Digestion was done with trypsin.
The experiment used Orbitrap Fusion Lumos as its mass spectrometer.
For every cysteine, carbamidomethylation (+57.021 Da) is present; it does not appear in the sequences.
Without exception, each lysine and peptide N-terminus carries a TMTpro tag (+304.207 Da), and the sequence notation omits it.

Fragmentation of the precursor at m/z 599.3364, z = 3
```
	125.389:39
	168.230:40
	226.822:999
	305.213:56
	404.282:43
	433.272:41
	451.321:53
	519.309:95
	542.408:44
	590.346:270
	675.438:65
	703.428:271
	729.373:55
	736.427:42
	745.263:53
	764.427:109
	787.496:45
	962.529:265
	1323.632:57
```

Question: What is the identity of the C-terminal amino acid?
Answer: Arginine [R].

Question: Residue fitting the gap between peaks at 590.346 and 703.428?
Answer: Spacing 113.082 -> leucine or isoleucine (L/I), residue mass 113.084.

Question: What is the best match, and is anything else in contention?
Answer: VDAIMPTFIETVR [0.99]

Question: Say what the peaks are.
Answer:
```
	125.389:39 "?"
	168.230:40 "?"
	226.822:999 "?"
	305.213:56 "cleaved tag"
	404.282:43 "b1+"
	433.272:41 "?"
	451.321:53 "?"
	519.309:95 "b2+"
	542.408:44 "?"
	590.346:270 "b3+"
	675.438:65 "a4+"
	703.428:271 "b4+"
	729.373:55 "?"
	736.427:42 "?"
	745.263:53 "?"
	764.427:109 "y6+"
	787.496:45 "?"
	962.529:265 "y8+"
	1323.632:57 "?"
```

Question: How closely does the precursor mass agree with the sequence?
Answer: Expected m/z 599.3364; deviation 0.0 ppm.

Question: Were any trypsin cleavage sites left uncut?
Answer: Count: 0.

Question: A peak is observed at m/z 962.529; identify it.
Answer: You are looking at y8+ at m/z 962.529, which corresponds to the last 8 residues (PTFIETVR), charge 1+.